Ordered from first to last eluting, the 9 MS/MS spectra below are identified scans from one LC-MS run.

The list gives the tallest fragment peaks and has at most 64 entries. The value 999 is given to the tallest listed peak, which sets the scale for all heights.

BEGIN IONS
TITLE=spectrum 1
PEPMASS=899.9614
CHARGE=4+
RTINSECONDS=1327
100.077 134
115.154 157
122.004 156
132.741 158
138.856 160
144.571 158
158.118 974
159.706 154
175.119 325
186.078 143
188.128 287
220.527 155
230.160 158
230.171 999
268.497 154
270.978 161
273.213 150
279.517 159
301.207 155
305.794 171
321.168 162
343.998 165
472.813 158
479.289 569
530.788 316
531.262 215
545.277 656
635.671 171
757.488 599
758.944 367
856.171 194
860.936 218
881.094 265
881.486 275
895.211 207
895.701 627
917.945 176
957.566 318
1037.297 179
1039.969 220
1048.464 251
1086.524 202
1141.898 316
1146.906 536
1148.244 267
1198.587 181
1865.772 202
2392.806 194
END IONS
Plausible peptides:
  (tmt)-AEDEGSTEEGGK(tmt)ADEDK(tmt)SDAEGK(tmt)PAR via the M+2 peak, good, 90%
PTMs: a TMT 6/10/11-plex tag on the N-terminus, a TMT 6/10/11-plex tag on K12, a TMT 6/10/11-plex tag on K17 and a TMT 6/10/11-plex tag on K23 | Chemical formula: C137[13C]16H248N36[15N]4O58 | Calculated monoisotopic mass: 3593.8104 Da | Precursor neutral mass: 3595.816 Da (M+2 peak) | Order not shown by the fragments: E2-D3, E4-E8, E9-D14, E15-D16, K17-D19, A20-E21, G22-A25
Identified fragments: y1 175.119 | y5 757.488 | y7 957.566 | y7²⁺ 479.289 | y10²⁺ 758.944 | b1 301.207 | b3 545.277 | b8 1048.464 | b14²⁺ 917.945 | b16²⁺ 1039.969 | a1 273.213 | prec-NH3⁴⁺ 895.211 | cleaved tag 230.171

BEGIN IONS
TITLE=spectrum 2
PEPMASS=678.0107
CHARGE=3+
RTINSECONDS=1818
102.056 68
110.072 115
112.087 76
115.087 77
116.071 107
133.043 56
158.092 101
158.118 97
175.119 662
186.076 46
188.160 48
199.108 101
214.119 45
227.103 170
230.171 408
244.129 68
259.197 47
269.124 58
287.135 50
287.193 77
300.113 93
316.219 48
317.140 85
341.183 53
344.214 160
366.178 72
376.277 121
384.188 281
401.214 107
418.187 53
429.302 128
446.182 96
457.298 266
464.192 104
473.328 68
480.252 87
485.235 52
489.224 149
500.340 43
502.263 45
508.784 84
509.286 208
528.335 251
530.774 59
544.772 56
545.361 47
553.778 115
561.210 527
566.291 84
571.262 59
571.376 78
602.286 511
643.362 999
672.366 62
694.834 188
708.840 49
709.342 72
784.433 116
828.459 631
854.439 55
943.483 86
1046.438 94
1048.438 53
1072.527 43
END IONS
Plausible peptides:
  (tmt)-GGLADC(cam)REN(deam)GVGITPER via the M+1 peak, good, 90%
PTMs: a TMT 6/10/11-plex tag on the N-terminus, carbamidomethylation on C6 and deamidation on N9 | Chemical formula: C80[13C]4H140N25[15N]O30S | Calculated monoisotopic mass: 2030.0054 Da | Precursor neutral mass: 2031.010 Da (M+1 peak) | Order not shown by the fragments: C6-R7, G10-V11, P15-E16
Identified fragments: y1 175.119 | y3 401.214 | y4 502.263 | y6 672.366 | y8 828.459 | y9 943.483 | y10 1072.527 | y12²⁺ 694.834 | b1 287.193 | b2 344.214 | b3 457.298 | b4 528.335 | b5 643.362 | b7²⁺ 480.252 | b8²⁺ 544.772 | b9²⁺ 602.286 | b12²⁺ 708.840 | y1-NH3 158.092 | y2-NH3 287.135 | y3-NH3 384.188 | y4-NH3 485.235 | a1 259.197 | a2 316.219 | a3 429.302 | a4 500.340 | int TP 199.108 | int GVG 214.119 | int PE 227.103 | int C(cam)R 317.140 | int C(cam)RE 446.182 | int DC(cam)RE 561.210 | Imm-E 102.056 | Imm-R-NH3 112.087 | Imm-C(cam) 133.043 | cleaved tag 230.171 | b12²⁺ iso1 709.342

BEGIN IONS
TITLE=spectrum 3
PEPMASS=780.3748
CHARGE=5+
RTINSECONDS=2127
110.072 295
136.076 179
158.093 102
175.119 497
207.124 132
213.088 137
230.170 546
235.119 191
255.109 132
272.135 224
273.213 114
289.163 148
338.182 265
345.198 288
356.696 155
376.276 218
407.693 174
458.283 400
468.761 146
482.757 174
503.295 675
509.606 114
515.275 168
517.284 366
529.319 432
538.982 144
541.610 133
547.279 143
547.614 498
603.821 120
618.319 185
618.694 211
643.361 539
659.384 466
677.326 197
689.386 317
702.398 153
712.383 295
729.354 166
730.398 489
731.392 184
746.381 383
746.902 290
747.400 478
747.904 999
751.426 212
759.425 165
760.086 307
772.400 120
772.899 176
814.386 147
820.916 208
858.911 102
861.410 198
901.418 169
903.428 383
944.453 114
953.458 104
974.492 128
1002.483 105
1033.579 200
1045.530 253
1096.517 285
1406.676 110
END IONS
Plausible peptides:
  (tmt)-DIANSPHELYRN(deam)NYATM(ox)RPDSTEIDQDTINR via the M+2 peak, good, 85%
PTMs: a TMT 6/10/11-plex tag on the N-terminus, deamidation on N12 and oxidation on M17 | Chemical formula: C160[13C]4H256N47[15N]O60S | Calculated monoisotopic mass: 3894.8282 Da | Precursor neutral mass: 3896.838 Da (M+2 peak) | Order not shown by the fragments: P6-H7, Y10-N12, N13-E23, T28-I29
Identified fragments: y1 175.119 | y2 289.163 | y4 503.295 | y5 618.319 | y6 746.381 | y7 861.410 | y8 974.492 | b1 345.198 | b2 458.283 | b3 529.319 | b4 643.361 | b5 730.398 | b7²⁺ 482.757 | b8²⁺ 547.279 | b9²⁺ 603.821 | b12²⁺ 820.916 | b12³⁺ 547.614 | y1-NH3 158.093 | y2-NH3 272.135 | y6-NH3 729.354 | b5-H2O 712.383 | a5 702.398 | int PH-CO 207.124 | int PD 213.088 | int PH 235.119 | Imm-H 110.072 | Imm-Y 136.076 | cleaved tag 230.170

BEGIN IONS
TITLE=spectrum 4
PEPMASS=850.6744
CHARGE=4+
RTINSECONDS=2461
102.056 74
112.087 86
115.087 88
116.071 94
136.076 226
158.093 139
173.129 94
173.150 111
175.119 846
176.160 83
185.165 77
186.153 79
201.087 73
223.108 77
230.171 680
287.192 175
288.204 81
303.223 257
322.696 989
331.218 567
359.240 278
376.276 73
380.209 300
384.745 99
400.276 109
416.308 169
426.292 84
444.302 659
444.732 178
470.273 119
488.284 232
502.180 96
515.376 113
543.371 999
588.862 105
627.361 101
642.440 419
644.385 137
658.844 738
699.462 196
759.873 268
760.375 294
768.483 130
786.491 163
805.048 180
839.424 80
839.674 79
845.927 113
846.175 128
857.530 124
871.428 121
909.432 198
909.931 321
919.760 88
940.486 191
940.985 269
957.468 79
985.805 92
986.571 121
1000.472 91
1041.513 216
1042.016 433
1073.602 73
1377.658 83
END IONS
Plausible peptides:
  (tmt)-TLVVGSAESYTSRPSDSDVSLEEDREALR via the M+2 peak, good, 90%
PTMs: a TMT 6/10/11-plex tag on the N-terminus | Chemical formula: C139[13C]4H234N39[15N]O55 | Calculated monoisotopic mass: 3396.6848 Da | Precursor neutral mass: 3398.668 Da (M+2 peak) | Order not shown by the fragments: Y10-R13, P14-D16, S17-D18, V19-E22
Identified fragments: y1 175.119 | y2 288.204 | y3 359.240 | y4 488.284 | y5 644.385 | y5²⁺ 322.696 | y6²⁺ 380.209 | y7²⁺ 444.732 | y11²⁺ 658.844 | y13²⁺ 759.873 | y16²⁺ 909.432 | b1 331.218 | b2 444.302 | b3 543.371 | b4 642.440 | b5 699.462 | b6 786.491 | b7 857.530 | b8 986.571 | b9 1073.602 | b16²⁺ 940.486 | b18²⁺ 1041.513 | b24²⁺ 1377.658 | y1-NH3 158.093 | y4-H2O 470.273 | y5-NH3 627.361 | y7-NH3 871.428 | y8-NH3 1000.472 | b2-H2O 426.292 | b6-H2O 768.483 | a1 303.223 | a2 416.308 | a3 515.376 | prec-NH3⁴⁺ 845.927 | int AE 201.087 | int PSDSD 502.180 | Imm-E 102.056 | Imm-R-NH3 112.087 | Imm-Y 136.076 | cleaved tag 230.171 | y13²⁺ iso1 760.375 | prec-NH3⁴⁺ iso1 846.175 | y16²⁺ iso1 909.931 | b16²⁺ iso1 940.985 | b18²⁺ iso1 1042.016

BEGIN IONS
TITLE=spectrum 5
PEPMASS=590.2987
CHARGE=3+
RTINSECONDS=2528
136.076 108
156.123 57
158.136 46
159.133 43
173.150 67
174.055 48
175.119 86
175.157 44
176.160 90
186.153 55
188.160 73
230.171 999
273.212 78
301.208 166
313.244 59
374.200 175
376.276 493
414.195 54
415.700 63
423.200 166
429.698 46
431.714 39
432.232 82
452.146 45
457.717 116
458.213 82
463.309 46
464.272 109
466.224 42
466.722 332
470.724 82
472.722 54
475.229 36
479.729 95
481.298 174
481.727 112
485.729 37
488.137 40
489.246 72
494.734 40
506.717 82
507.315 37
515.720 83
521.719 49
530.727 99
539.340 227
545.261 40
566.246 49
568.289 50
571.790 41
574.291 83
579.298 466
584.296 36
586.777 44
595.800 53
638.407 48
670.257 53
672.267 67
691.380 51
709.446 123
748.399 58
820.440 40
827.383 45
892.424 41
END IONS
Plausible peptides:
  (tmt)-AYDLQSDAVYK(tmt) plus a calcium ion in place of two protons (+37.947 Da), site not determined, good, 90%
Precursor neutral mass: 1767.874 Da
Identified fragments: y1 376.276 | y2 539.340 | y3 638.407 | y4 709.446 | y5²⁺ 431.714 | y6²⁺ 475.229 | y8²⁺ 595.800 | b1 301.208 | b2 464.272 | b3 579.298 | b5 820.440 | y5-NH3²⁺ 423.200 | y6-H2O²⁺ 466.224 | a1 273.212 | prec-H2O³⁺ 584.296 | Imm-Y 136.076 | cleaved tag 230.171

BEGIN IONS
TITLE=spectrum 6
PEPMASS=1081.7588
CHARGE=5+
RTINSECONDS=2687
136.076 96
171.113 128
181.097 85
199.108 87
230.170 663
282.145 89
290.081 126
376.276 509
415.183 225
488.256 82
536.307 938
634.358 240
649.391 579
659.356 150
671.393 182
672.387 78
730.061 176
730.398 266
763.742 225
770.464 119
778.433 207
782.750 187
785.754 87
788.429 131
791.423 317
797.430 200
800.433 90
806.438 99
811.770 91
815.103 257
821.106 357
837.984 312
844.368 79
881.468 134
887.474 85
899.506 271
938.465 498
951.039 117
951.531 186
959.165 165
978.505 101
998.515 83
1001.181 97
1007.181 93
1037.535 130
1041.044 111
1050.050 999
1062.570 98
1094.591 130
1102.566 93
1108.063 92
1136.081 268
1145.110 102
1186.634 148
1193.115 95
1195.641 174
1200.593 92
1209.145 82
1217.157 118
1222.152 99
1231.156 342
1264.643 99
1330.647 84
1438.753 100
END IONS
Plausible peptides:
  (tmt)-EENK(tmt)TQEK(tmt)PEGTETTAPTTN(deam)GSLGDPSK(tmt)EVEYVC(cam)ELC(cam)K(tmt) via the M+2 peak, good, 85%
PTMs: a TMT 6/10/11-plex tag on the N-terminus, a TMT 6/10/11-plex tag on K4, a TMT 6/10/11-plex tag on K8, deamidation on N20, a TMT 6/10/11-plex tag on K28, carbamidomethylation on C34, carbamidomethylation on C37 and a TMT 6/10/11-plex tag on K38 | Chemical formula: C216[13C]20H382N51[15N]5O82S2 | Calculated monoisotopic mass: 5401.7407 Da | Precursor neutral mass: 5403.758 Da (M+2 peak) | Order not shown by the fragments: E1-E2, N3-E7, P9-E10, G11-E13, P17-N20, G21-S22, G24-D25, P26-E31
Identified fragments: y1 376.276 | y2 536.307 | y3 649.391 | y4 778.433 | y5 938.465 | y6 1037.535 | y7 1200.593 | y13²⁺ 1050.050 | y15²⁺ 1136.081 | y18²⁺ 1264.643 | b2 488.256 | b7²⁺ 659.356 | b8²⁺ 837.984 | b10²⁺ 951.039 | b10³⁺ 634.358 | b13²⁺ 1094.591 | b13³⁺ 730.061 | b14²⁺ 1145.110 | b14³⁺ 763.742 | b15²⁺ 1195.641 | b15³⁺ 797.430 | b16²⁺ 1231.156 | b16³⁺ 821.106 | b20³⁺ 959.165 | b22³⁺ 1007.181 | y13-H2O²⁺ 1041.044 | b15-H2O²⁺ 1186.634 | b16-H2O²⁺ 1222.152 | int LG 171.113 | int PT-H2O 181.097 | int PT 199.108 | int C(cam)E 290.081 | int PTTN(deam) 415.183 | int PSK(tmt)E 671.393 | int PSK(tmt)EV 770.464 | int PSK(tmt)EVE 899.506 | Imm-Y 136.076 | cleaved tag 230.170 | b13³⁺ iso1 730.398

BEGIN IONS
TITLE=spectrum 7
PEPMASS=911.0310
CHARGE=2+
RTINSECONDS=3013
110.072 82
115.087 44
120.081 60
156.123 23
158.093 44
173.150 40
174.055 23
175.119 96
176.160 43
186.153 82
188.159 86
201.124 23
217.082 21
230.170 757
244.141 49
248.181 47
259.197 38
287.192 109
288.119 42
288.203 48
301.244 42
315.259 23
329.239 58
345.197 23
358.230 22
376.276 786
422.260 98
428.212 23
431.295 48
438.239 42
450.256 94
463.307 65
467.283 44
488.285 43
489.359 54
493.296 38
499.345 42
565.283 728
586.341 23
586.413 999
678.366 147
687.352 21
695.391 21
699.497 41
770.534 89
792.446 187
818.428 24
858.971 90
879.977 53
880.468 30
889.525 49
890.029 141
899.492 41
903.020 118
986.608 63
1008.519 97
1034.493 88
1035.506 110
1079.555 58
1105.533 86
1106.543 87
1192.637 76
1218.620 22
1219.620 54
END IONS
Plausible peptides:
  (tmt)-GYDLRTDAIPIK(tmt) via the M+1 peak, good, 90%
PTMs: a TMT 6/10/11-plex tag on the N-terminus and a TMT 6/10/11-plex tag on K12 | Chemical formula: C77[13C]8H140N18[15N]2O23 | Calculated monoisotopic mass: 1819.0609 Da | Precursor neutral mass: 1820.047 Da (M+1 peak) | Order not shown by the fragments: T6-D7
Identified fragments: y1 376.276 | y2 489.359 | y3 586.413 | y4 699.497 | y5 770.534 | y7 986.608 | b1 287.192 | b2 450.256 | b3 565.283 | b4 678.366 | a1 259.197 | a2 422.260 | int TD 217.082 | int TDA 288.119 | cleaved tag 230.170

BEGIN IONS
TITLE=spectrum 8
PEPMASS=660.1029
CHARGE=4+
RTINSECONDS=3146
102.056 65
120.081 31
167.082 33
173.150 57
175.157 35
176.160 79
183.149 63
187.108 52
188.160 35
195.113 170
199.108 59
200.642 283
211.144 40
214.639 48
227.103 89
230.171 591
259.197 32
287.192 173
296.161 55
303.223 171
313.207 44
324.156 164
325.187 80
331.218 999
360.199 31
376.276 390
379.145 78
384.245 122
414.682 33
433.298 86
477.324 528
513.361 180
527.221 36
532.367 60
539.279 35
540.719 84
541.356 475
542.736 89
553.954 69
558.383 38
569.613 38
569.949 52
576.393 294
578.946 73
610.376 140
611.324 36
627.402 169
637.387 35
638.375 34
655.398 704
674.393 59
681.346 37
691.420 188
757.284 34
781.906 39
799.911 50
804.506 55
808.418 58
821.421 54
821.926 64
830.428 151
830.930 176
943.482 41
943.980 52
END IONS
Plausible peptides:
  (tmt)-TPLNPPEPPSNPPEVLDVTK(tmt) and a calcium ion in place of two protons (+37.947 Da), position not fixed by the fragments, good, 90%
Precursor neutral mass: 2636.382 Da
Identified fragments: y1 376.276 | y2 477.324 | y3 576.393 | y4 691.420 | y5 804.506 | y12²⁺ 781.906 | y13²⁺ 830.428 | y15²⁺ 943.482 | b1 331.218 | b3 541.356 | b4 655.398 | y3-H2O 558.383 | y4-NH3 674.393 | y10-NH3²⁺ 681.346 | y13-H2O²⁺ 821.421 | b4-H2O 637.387 | b4-NH3 638.375 | a1 303.223 | a3 513.361 | a4 627.402 | int PL-CO 183.149 | int PP 195.113 | int PE-CO 199.108 | int PL 211.144 | int PE 227.103 | int PPE 324.156 | int PLN 325.187 | Imm-E 102.056 | cleaved tag 230.171 | y13-H2O²⁺ iso1 821.926 | y13²⁺ iso1 830.930 | y15²⁺ iso1 943.980

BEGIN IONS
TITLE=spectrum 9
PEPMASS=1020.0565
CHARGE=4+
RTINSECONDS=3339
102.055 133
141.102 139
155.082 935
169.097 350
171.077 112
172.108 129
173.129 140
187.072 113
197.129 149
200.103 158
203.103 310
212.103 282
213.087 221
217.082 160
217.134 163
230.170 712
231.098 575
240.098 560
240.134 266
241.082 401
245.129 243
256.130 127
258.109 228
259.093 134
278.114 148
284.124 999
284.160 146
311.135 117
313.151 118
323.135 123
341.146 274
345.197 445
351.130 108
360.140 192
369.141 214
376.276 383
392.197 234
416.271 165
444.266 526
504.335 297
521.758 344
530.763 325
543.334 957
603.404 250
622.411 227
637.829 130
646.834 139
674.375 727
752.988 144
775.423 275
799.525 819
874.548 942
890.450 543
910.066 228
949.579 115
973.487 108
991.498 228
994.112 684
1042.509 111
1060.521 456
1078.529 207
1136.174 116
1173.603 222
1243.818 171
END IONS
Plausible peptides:
  (tmt)-DVVMTDTSITEEQAGPGEPAAPFFISK(tmt)PVVQK(tmt) via the M+1 peak, firm, 99%
PTMs: a TMT 6/10/11-plex tag on the N-terminus, a TMT 6/10/11-plex tag on K27 and a TMT 6/10/11-plex tag on K32 | Chemical formula: C175[13C]12H298N39[15N]3O56S | Calculated monoisotopic mass: 4075.1796 Da | Precursor neutral mass: 4076.197 Da (M+1 peak) | Order not shown by the fragments: I9-E18, P19-A20, P22-I25, S26-K27, P28-V29
Identified fragments: y1 376.276 | y2 504.335 | y3 603.404 | y5 799.525 | y7 1243.818 | y7²⁺ 622.411 | y11²⁺ 874.548 | y12²⁺ 910.066 | y14²⁺ 994.112 | b1 345.197 | b2 444.266 | b3 543.334 | b4 674.375 | b5 775.423 | b6 890.450 | b7 991.498 | b8 1078.529 | b7-H2O 973.487 | b8-H2O 1060.521 | b9-H2O 1173.603 | a2 416.271 | int PA-CO 141.102 | int GP 155.082 | int PA 169.097 | int QA-CO 172.108 | int GE 187.072 | int PV 197.129 | int QA 200.103 | int TE-CO 203.103 | int GPG 212.103 | int TE-H2O 213.087 | int TD 217.082 | int PF-CO 217.134 | int TE 231.098 | int EQ-H2O 240.098 | int PAA 240.134 | int EE-H2O 241.082 | int PF 245.129 | int EQ 258.109 | int EE 259.093 | int PGE 284.124 | int GPGE 341.146 | int TEE 360.140 | int PFF 392.197 | Imm-E 102.055 | cleaved tag 230.170

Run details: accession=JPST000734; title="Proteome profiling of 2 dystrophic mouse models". The material is from Mus musculus. Conditions of this sample: strain: C57BL/6 background; material: tibialis anterior muscle; health: mixed: healthy and Duchenne muscular dystrophy models; time: 80 weeks of age; multiplexed genotypes: wild type, mdx, mdx52 (3 mice each); fraction: IEF fraction 28. The digestion used trypsin. Spectra were recorded on Q Exactive using HCD fragmentation.